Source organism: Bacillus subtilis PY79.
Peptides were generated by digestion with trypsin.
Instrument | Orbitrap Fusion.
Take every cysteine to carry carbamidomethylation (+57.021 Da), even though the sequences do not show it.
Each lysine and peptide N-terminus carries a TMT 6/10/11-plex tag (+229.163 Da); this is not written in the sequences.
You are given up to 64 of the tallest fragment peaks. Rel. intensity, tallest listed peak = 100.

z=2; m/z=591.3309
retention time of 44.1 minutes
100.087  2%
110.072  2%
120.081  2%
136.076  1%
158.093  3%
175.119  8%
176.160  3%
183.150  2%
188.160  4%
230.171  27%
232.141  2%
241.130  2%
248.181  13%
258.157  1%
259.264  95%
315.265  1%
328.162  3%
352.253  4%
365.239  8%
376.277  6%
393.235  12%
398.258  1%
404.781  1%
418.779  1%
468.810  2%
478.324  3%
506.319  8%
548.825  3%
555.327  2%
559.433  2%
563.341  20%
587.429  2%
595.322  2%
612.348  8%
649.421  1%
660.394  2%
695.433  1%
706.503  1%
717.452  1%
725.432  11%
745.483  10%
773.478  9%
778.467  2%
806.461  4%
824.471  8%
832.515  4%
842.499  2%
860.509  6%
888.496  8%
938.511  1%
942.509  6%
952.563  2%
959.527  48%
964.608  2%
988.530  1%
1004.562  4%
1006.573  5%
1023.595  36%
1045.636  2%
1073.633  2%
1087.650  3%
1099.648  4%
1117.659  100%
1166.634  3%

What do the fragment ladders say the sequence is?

Precursor m/z 591.3309 at 2+ works out to 1180.647 Da neutral mass.

The b series is read from the N-terminus and starts from a proton (1.007):
b1 393.235: +392.228 = Y with the terminal +229.16
b2 506.319: +113.084 = L/I
b3 563.341: +57.022 = G
b4 660.394: +97.053 = P
b5 773.478: +113.084 = L/I
b6 860.509: +87.031 = S
Step from the final b ion to the whole peptide (MH+ - H2O): 303.13 = a gap, perhaps M(+15.99) + R

Putting the steps together: YLGPLS[gap 303.13]. This is not a full sequence. L stands for leucine or isoleucine, which have the same mass.

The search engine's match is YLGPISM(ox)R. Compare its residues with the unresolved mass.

- M(ox)R: calculated 303.137, observed 303.13
The peptide's calculated mass is 1180.648 Da.

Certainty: almost certain
Assigned peaks:
cleaved tag	230.171
b3	563.341
b1	393.235
y7-CH4SO	725.432
a5	745.483
b5	773.478
b2	506.319
y1	175.119
a1	365.239
y6-CH4SO	612.348
b6	860.509
a6	832.515
y1-NH3	158.093
a2	478.324
y5-CH4SO	555.327
b6-H2O	842.499
b4	660.394
immonium Y	136.076
y2-CH4SO	258.157